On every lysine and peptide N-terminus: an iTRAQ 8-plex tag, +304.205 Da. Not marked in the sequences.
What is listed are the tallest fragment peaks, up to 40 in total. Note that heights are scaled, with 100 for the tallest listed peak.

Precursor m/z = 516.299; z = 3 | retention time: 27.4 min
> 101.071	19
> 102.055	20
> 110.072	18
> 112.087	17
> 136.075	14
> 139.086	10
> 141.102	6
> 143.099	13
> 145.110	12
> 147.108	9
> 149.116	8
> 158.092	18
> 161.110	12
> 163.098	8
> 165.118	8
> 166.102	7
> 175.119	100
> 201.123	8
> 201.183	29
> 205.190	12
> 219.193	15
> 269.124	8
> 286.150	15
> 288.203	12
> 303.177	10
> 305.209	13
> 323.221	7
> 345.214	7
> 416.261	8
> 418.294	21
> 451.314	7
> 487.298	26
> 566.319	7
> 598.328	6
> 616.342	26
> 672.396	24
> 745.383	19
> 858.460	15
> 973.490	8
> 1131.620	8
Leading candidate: IRDLEEALQR (99%)
Formula: C59[13C]7H115N20[15N]O21 | Matched intensity: 64% | Bond coverage: 9 of 9 | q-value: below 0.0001
What each peak is: 175.119 y1 +R, 303.177 y2 +Q, 416.261 y3 +L, 487.298 y4 +A, 616.342 y5 +E, 745.383 y6 +E, 858.460 y7 +L, 973.490 y8 +D, 418.294 b1 +I, 345.214 b3²⁺ +RD, 1131.620 b7, 566.319 b7²⁺, 158.092 y1-NH3, 286.150 y2-NH3, 598.328 y5-H2O, 672.396 b3-NH3, 101.071 immonium Q, 102.055 immonium E, 112.087 immonium R-NH3, 305.209 whole tag

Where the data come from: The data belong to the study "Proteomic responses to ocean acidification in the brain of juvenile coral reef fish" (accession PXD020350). The sample was taken from Acanthochromis polyacanthus. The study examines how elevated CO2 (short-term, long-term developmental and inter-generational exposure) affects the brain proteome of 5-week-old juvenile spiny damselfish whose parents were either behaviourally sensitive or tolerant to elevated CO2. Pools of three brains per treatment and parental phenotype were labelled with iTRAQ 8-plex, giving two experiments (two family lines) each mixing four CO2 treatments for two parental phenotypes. Sample details: material: whole brain; time: juvenile, 5 weeks old; extract: protein, tryptic peptides, SCX fractionated; mixed channels: control and elevated CO2 (short-term, long-term, inter-generational) for sensitive and tolerant parental phenotypes. The proteins had been digested by trypsin. Note that the instrument was Q Exactive HF.